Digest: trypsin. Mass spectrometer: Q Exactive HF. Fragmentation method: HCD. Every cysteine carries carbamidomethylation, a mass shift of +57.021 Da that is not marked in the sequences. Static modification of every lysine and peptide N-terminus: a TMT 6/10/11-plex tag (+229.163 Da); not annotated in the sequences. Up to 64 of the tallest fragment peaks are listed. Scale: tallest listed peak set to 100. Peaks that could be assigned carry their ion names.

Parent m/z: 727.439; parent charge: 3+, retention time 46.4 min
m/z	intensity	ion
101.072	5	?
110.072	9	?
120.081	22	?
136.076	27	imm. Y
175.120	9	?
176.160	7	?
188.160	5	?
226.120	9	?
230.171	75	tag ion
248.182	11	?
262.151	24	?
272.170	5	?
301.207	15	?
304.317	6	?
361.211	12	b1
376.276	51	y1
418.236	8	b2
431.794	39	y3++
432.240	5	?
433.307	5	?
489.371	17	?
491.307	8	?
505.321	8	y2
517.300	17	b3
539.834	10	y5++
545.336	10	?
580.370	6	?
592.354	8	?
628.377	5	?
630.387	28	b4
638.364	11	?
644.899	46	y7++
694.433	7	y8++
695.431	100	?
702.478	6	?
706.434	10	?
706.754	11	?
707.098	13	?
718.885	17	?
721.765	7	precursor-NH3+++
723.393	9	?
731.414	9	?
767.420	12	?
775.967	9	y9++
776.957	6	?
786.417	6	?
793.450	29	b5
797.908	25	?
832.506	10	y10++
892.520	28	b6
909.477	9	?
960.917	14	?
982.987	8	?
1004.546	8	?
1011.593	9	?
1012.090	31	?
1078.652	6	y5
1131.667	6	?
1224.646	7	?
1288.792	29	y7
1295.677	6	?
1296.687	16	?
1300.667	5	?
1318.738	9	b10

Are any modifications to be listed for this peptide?
Modifications to report: none.

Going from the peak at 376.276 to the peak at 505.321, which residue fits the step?
The two peaks differ by 129.045; this matches glutamate (E), residue mass 129.043.

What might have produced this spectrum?
  MGVIYVPLTDKEK: very strong

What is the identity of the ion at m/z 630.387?
That peak, m/z 630.387, is b4: the first 4 residues (MGVI), charge 1+.

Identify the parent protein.
Protein-L-isoaspartate(D-aspartate) O-methyltransferase (Pcmt1, P22062), residues 209 to 221.